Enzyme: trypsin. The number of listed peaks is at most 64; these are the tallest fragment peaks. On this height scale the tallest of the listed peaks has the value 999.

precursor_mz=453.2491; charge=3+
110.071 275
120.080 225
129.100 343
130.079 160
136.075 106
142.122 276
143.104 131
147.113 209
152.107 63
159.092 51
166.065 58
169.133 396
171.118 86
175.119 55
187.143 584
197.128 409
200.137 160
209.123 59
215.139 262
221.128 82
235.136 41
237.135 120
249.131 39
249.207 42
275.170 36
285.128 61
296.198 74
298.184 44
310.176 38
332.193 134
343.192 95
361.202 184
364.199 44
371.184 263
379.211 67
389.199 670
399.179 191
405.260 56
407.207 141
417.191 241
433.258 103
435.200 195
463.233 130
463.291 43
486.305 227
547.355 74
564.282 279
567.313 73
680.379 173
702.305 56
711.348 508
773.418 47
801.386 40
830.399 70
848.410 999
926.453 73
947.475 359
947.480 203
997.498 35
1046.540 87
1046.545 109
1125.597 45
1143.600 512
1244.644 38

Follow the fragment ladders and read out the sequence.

A precursor at m/z 453.2491 with charge 3+ means a neutral mass of 1356.725 Da.

Here is the y series, read from the C-terminus and starting from water plus a proton (19.018):
y1 147.113: +128.095 = K
y ion 275.170: +128.057 = a gap, perhaps Q, or A + G
y ion 332.193: +57.023 = G
y ion 463.233: +131.040 = M
y ion 564.282: +101.049 = T
y ion 711.348: +147.066 = F
y ion 848.410: +137.062 = H
y ion 947.475: +99.065 = V
y ion 1046.545: +99.070 = V
y ion 1143.600: +97.055 = P
y ion 1244.644: +101.044 = T
Remainder from the last y ion to MH+: 113.09 = L/I

These singly charged ions give only part of the sequence: LTPVVHFTMG<128.057>K. Leu and Ile weigh the same, so both are written L.

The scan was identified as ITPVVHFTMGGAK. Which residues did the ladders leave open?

- GA: calculated 128.059, observed 128.057
The whole peptide comes to 1356.722 Da, against 1356.725 measured.

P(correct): 0.99
Peak identities: 110.071 -> H immonium, 120.080 -> F immonium, 147.113 -> y1, 187.143 -> a2, 197.128 -> b2-H2O, 200.137 -> y2-H2O, 215.139 -> b2, 237.135 -> int VH, 275.170 -> y3, 296.198 -> int PVV, 332.193 -> y4, 433.258 -> int PVVH, 463.233 -> y5, 564.282 -> y6, 711.348 -> y7, 830.399 -> y8-H2O, 848.410 -> y8, 947.475 -> y9, 1046.545 -> y10, 1143.600 -> y11, 1244.644 -> y12